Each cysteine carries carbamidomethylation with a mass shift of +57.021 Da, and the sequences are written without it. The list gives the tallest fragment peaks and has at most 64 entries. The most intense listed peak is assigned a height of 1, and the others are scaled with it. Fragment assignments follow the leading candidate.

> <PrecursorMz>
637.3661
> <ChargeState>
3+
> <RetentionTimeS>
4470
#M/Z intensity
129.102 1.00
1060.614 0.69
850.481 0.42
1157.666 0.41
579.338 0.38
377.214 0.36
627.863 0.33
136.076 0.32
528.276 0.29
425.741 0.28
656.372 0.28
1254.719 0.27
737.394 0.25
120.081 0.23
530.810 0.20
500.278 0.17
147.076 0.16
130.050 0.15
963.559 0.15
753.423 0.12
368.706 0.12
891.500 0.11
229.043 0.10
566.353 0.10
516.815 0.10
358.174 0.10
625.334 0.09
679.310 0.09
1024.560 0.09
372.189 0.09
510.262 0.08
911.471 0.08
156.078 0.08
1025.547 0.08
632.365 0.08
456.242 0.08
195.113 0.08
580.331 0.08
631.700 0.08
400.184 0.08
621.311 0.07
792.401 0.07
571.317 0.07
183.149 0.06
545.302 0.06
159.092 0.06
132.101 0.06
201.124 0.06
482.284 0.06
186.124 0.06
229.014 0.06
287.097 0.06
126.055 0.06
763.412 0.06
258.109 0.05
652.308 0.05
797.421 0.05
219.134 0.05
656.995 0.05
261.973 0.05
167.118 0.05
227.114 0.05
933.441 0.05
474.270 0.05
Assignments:
132.10  y1
219.13  y2
737.39  y7
963.56  y9
482.28  y9++
1157.67  y11
579.34  y11++
1254.72  y12
627.86  y12++
891.50  y18++
186.12  b2
358.17  b4
528.28  b6
656.37  b7
753.42  b8
377.21  b8++
850.48  b9
425.74  b9++
474.27  b10++
1060.61  b11
530.81  b11++
201.12  y2-H2O
510.26  b6-H2O
368.71  b8-NH3++
167.12  int. PP-CO
195.11  int. PP
287.10  int. GGDG
120.08  F immonium
Top hit: KGGDGIKPPPIIGRFGTSL [almost certain, 99%]
Mods: none; Elemental formula: C87H144N24O24; Intensity explained: 58%; Bond coverage: 12 of 18; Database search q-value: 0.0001; Protein: Obg-like ATPase 1 (OLA1, Q9NTK5)

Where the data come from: Taxonomy: Homo sapiens. 1% sarkosyl extraction of frontal cortex, 100,000g pellet, trypsin or Lys-N digestion, stable isotope labelled standards, label-free LC-MS/MS on Orbitrap. Sample details: material: frontal cortex; clinical group: Alzheimer's disease. enzyme=Lys-N. The measurements used Orbitrap Eclipse as the mass spectrometer and HCD for fragmentation.